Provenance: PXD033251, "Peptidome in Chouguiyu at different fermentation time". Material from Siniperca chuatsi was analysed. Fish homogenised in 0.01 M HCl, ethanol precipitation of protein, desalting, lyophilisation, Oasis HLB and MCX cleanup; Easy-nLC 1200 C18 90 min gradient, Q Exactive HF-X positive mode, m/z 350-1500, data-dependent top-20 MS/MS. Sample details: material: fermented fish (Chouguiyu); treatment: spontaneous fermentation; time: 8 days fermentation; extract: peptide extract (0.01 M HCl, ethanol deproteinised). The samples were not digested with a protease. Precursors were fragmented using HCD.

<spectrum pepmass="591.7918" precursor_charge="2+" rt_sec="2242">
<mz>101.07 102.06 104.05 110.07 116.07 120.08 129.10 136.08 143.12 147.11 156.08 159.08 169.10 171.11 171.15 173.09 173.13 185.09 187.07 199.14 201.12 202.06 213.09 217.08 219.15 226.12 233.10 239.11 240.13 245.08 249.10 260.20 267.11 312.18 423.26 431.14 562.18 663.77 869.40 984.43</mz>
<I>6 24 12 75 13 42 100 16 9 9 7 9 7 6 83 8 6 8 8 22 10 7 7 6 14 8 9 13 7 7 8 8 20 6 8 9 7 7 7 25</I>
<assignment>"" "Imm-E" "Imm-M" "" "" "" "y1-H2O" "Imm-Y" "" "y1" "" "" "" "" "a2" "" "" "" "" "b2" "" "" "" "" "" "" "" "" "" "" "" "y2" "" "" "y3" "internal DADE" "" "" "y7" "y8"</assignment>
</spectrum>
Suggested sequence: VVDADEMYLK (confidence 0.99)
Matched intensity: 49% | Cleavages seen: 5 of 9 | Order taken from the database: A4-M7